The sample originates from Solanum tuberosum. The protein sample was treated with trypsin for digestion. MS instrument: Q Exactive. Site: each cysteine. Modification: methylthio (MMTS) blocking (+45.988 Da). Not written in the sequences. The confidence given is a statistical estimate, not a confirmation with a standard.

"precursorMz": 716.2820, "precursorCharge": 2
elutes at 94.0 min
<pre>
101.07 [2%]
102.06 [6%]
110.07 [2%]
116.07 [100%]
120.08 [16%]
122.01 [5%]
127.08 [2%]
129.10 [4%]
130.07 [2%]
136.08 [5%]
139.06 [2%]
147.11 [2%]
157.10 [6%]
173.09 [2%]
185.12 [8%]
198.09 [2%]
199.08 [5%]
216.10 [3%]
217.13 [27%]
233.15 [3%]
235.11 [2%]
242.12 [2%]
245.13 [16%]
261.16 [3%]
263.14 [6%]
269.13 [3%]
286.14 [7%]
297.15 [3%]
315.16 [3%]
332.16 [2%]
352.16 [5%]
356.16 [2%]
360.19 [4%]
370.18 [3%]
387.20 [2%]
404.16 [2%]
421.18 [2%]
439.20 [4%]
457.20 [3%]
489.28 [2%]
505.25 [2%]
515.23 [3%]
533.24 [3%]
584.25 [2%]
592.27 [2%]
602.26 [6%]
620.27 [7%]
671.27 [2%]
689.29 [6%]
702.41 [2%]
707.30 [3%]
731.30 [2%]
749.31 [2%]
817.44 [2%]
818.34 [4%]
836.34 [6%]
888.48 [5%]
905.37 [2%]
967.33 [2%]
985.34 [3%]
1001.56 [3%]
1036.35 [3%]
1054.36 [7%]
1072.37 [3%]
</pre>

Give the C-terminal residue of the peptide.
Proline [P].

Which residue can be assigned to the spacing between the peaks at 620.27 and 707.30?
The interval measures 87.03 and matches serine (S), residue mass 87.03.

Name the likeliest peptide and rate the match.
#1 SPGGGTYSECSPFP	0.99

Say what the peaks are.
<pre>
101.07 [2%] unassigned
102.06 [6%] unassigned
110.07 [2%] unassigned
116.07 [100%] y_1
120.08 [16%] imm. F
122.01 [5%] unassigned
127.08 [2%] unassigned
129.10 [4%] unassigned
130.07 [2%] unassigned
136.08 [5%] imm. Y
139.06 [2%] unassigned
147.11 [2%] unassigned
157.10 [6%] a_2
173.09 [2%] unassigned
185.12 [8%] unassigned
198.09 [2%] internal GGT-H2O
199.08 [5%] unassigned
216.10 [3%] internal GGT
217.13 [27%] unassigned
233.15 [3%] unassigned
235.11 [2%] unassigned
242.12 [2%] unassigned
245.13 [16%] y_2-H2O
261.16 [3%] unassigned
263.14 [6%] y_2
269.13 [3%] unassigned
286.14 [7%] unassigned
297.15 [3%] unassigned
315.16 [3%] unassigned
332.16 [2%] internal SPF
352.16 [5%] unassigned
356.16 [2%] b_5
360.19 [4%] y_3
370.18 [3%] unassigned
387.20 [2%] unassigned
404.16 [2%] unassigned
421.18 [2%] unassigned
439.20 [4%] b_6-H2O
457.20 [3%] b_6
489.28 [2%] unassigned
505.25 [2%] unassigned
515.23 [3%] unassigned
533.24 [3%] internal PGGGTY
584.25 [2%] unassigned
592.27 [2%] a_7
602.26 [6%] b_7-H2O
620.27 [7%] b_7
671.27 [2%] unassigned
689.29 [6%] b_8-H2O
702.41 [2%] unassigned
707.30 [3%] b_8
731.30 [2%] unassigned
749.31 [2%] unassigned
817.44 [2%] unassigned
818.34 [4%] unassigned
836.34 [6%] b_9
888.48 [5%] unassigned
905.37 [2%] unassigned
967.33 [2%] b_10-H2O
985.34 [3%] b_10
1001.56 [3%] unassigned
1036.35 [3%] unassigned
1054.36 [7%] b_11-H2O
1072.37 [3%] b_11
</pre>